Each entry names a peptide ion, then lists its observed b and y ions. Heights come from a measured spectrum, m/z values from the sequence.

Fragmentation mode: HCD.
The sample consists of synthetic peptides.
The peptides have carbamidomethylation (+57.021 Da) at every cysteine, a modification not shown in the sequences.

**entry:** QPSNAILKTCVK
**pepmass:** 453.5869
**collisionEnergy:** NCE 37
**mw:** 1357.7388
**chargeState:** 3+
m/z  int  Annotation
147.113  47  y1
226.119  4  b2
246.181  22  y2
313.151  4  b3
318.181  6  y5^2
374.723  13  y6^2
406.212  42  y3
431.265  5  y7^2
466.784  8  y8^2
507.260  100  y4
523.805  4  y9^2
567.321  15  y10^2
635.354  84  y5
748.439  83  y6
861.523  14  y7
932.560  7  y8

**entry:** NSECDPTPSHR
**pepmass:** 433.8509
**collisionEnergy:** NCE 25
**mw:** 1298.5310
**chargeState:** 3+
m/z  int  Annotation
175.119  12  y1
202.082  9  b2
248.635  34  y4^2
347.685  25  y6^2
399.210  9  y3
405.199  5  y7^2
485.214  10  y8^2
496.263  100  y4
549.735  12  y9^2
593.251  10  y10^2
606.182  14  b5
694.363  13  y6

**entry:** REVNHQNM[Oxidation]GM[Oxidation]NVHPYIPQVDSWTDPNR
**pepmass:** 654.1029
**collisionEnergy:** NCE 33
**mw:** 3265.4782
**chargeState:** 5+
m/z  int  Annotation
175.119  12  y1
193.611  3  y3^2
289.162  1  y2
318.664  2  b5^2
382.694  8  b6^2
386.215  100  y3
439.715  6  b7^2
499.262  4  b4
501.242  17  y4
527.233  12  b13^3
559.584  4  b14^3
602.289  44  y5
613.939  32  b15^3
615.261  3  b10^2
636.321  11  b5
651.633  51  b16^3
672.283  7  b11^2
683.984  3  b17^3
721.817  8  b12^2
726.670  6  b18^3
764.380  2  b6
788.369  12  y6
790.346  17  b13^2
875.401  16  y7
878.423  3  b7
920.404  7  b15^2
976.946  16  b16^2
990.428  10  y8
1089.496  7  y9
1089.502  7  b18^2

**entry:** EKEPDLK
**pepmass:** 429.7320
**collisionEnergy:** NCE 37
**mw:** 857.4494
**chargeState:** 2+
m/z  int  Annotation
147.113  98  y1
258.145  9  b2
260.197  100  y2
387.187  27  b3
472.277  38  y4

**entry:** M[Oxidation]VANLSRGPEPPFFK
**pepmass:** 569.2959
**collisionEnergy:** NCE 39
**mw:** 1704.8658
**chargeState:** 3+
m/z  int  Annotation
147.113  82  y1
247.111  33  b2
294.181  90  y2
318.148  22  b3
431.229  2  y7^2
432.191  2  b4
441.250  10  y3
536.266  3  b10^2
537.790  2  y9^2
538.302  40  y4
581.306  10  y10^2
584.793  2  b11^2
635.355  100  y5
637.848  10  y11^2
694.870  12  y12^2
730.388  22  y13^2
764.398  3  y6
779.922  3  y14^2
845.430  2  b8
861.451  4  y7
918.472  11  y8
1071.525  3  b10
1074.573  2  y9
1161.605  6  y10
1274.689  3  y11

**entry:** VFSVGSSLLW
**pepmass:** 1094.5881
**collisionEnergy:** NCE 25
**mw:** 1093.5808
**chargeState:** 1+
m/z  int  Annotation
205.097  4  y1
247.144  7  b2
318.181  25  y2
334.176  14  b3
431.265  4  y3
433.245  7  b4
490.266  15  b5
518.297  6  y4
577.298  22  b6
605.329  11  y5
662.351  30  y6
664.330  33  b7
761.419  29  y7
777.414  96  b8
848.451  24  y8
890.498  100  b9
995.520  3  y9

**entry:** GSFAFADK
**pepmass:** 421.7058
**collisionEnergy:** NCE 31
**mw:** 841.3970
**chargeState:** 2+
m/z  int  Annotation
145.061  17  b2
147.113  23  y1
240.626  1  y4^2
262.140  47  y2
292.129  7  b3
333.177  45  y3
349.679  6  y6^2
363.166  2  b4
393.195  1  y7^2
480.245  89  y4
551.282  100  y5
698.351  46  y6

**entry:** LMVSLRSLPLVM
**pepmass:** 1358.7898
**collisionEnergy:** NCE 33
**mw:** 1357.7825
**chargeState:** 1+
m/z  int  Annotation
245.132  40  b2
431.232  34  b4
459.264  63  y4
544.316  17  b5
700.417  100  b6
787.449  57  b7
900.534  61  b8
1015.597  18  y9
1110.670  25  b10
1209.739  99  b11

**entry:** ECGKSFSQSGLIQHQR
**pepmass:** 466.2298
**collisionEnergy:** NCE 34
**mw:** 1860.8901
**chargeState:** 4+
m/z  int  Annotation
175.119  25  y1
220.622  5  y3^2
284.651  5  y4^2
290.081  4  b2
303.178  30  y2
341.193  26  y5^2
397.735  12  y6^2
426.246  22  y7^2
434.230  9  y11^3
440.236  71  y3
463.241  2  y12^3
469.762  43  y8^2
524.946  2  y14^3
533.791  2  y9^2
568.295  100  y4
577.307  9  y10^2
578.290  3  y15^3
650.841  3  y11^2
681.379  53  y5
694.357  8  y12^2
794.463  10  y6
851.485  17  y7
938.517  17  y8
1153.607  2  y10

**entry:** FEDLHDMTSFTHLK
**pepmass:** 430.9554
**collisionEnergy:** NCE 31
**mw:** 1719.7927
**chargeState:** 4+
m/z  int  Annotation
147.113  26  y1
199.132  10  y3^2
249.655  14  y4^2
260.197  38  y2
277.118  22  b2
323.190  20  y5^2
366.706  16  y6^2
379.161  13  b6^2
392.145  18  b3
397.256  50  y3
406.197  3  y10^3
417.229  8  y7^2
482.234  10  y12^3
498.303  100  y4
608.793  27  y10^2
645.372  67  y5
722.848  3  y12^2
732.404  80  y6
757.315  8  b6
833.452  29  y7
888.356  3  b7
1076.435  3  b9
1079.519  7  y9

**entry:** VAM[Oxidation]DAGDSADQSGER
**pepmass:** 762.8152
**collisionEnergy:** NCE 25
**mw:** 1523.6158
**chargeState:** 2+
m/z  int  Annotation
171.113  8  b2
175.119  6  y1
304.162  2  y2
318.148  23  b3
361.183  11  y3
433.175  24  b4
448.215  21  y4
504.212  37  b5
561.234  9  b6
576.274  15  y5
676.261  16  b7
677.762  85  y13^2
691.301  22  y6
713.281  37  y14^2
762.338  62  y7
834.330  6  b9
849.370  44  y8
949.357  6  b10
964.397  25  y9
1021.418  100  y10
1077.415  5  b11
1092.455  27  y11
1207.482  46  y12
1354.518  6  y13

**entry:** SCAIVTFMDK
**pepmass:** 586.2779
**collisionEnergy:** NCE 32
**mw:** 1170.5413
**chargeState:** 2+
m/z  int  Annotation
147.113  11  y1
248.070  78  b2
262.140  23  y2
319.107  88  b3
393.180  27  y3
432.191  13  b4
531.260  1  b5
540.249  31  y4
542.762  5  y9^2
632.307  1  b6
641.296  60  y5
740.365  89  y6
779.376  1  b7
853.449  58  y7
924.486  100  y8
1084.517  1  y9

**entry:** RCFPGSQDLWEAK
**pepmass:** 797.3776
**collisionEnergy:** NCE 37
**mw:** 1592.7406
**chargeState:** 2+
m/z  int  Annotation
147.113  19  y1
218.150  29  y2
317.139  5  b2
347.193  8  y3
353.160  1  b6^2
464.207  16  b3
474.703  6  b8^2
517.251  2  y9^2
531.245  1  b9^2
533.272  7  y4
561.260  1  b4
618.282  7  b5
624.285  9  b10^2
646.356  4  y5
688.806  2  b11^2
705.314  7  b6
761.383  2  y6
833.372  5  b7
948.399  100  b8
1033.495  5  y9
1061.483  37  b9
1247.563  14  b10
1376.605  12  b11
1447.642  3  b12